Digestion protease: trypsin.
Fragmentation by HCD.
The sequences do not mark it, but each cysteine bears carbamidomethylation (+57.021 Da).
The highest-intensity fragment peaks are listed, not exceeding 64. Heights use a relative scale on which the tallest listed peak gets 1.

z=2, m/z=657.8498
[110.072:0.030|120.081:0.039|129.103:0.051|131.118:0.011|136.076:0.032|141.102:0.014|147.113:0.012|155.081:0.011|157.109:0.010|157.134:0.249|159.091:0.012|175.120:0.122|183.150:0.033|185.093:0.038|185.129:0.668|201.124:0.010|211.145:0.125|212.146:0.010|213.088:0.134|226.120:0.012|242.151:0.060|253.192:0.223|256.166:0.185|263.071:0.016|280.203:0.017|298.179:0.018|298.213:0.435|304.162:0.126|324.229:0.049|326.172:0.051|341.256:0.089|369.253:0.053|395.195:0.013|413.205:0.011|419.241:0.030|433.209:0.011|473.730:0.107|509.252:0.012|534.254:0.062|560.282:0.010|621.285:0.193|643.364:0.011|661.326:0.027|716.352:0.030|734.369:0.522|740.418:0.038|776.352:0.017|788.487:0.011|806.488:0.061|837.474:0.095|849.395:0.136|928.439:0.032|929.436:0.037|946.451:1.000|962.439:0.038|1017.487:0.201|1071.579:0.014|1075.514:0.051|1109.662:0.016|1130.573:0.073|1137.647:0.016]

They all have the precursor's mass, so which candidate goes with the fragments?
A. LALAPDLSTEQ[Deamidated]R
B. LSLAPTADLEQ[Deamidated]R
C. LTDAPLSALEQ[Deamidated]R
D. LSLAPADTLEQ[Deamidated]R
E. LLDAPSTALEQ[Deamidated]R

A, that is, LALAPDLSTEQ[Deamidated]R. Ion matches (b and y): 15 for A, 5 for B, 3 for C, 4 for D and 3 for E.

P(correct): 99%
Peak labels: 157.109 (y1-H2O); 157.134 (a2); 175.120 (y1); 185.093 (int(PD-CO)); 185.129 (b2); 201.124 (int(LS)); 213.088 (int(PD)); 256.166 (int(ALA)); 280.203 (b3-H2O); 298.213 (b3); 304.162 (y2); 326.172 (int(PDL)); 341.256 (a4); 369.253 (b4); 413.205 (int(PDLS)); 433.209 (y3); 473.730 (y8²⁺); 509.252 (y9²⁺); 534.254 (y4); 621.285 (y5); 734.369 (y6); 849.395 (y7); 928.439 (y8-H2O); 929.436 (y8-H2O M+1); 946.451 (y8); 1017.487 (y9); 1130.573 (y10)